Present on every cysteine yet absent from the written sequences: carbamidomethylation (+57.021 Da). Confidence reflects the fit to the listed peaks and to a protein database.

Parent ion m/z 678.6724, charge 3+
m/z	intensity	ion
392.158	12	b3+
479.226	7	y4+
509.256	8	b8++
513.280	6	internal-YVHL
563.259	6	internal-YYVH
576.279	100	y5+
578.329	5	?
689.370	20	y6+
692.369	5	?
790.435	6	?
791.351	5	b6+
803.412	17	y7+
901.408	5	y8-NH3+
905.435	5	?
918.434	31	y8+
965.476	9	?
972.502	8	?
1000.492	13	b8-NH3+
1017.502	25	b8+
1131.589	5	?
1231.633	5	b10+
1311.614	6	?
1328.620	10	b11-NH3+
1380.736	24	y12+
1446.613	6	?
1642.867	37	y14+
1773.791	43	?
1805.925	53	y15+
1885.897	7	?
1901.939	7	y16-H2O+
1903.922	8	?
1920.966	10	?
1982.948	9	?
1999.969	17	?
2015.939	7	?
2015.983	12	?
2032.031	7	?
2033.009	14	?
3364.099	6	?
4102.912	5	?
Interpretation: NNYYVHLLVDNLPCATK
Probability correct: 99%
Other contenders: -
Error: -4.3 ppm
Share of listed intensity explained: 66%
Cleavages seen: 10 of 16
Order taken from the database: Y4-V5, C14-K17

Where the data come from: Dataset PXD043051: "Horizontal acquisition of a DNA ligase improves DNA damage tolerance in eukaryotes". Sample source (organism): Adineta vaga. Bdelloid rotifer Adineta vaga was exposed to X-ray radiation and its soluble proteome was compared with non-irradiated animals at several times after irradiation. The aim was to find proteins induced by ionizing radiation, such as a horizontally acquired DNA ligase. Sample details: material: whole animal soluble protein extract. The digest was prepared with trypsin. Analysis was carried out on timsTOF Pro.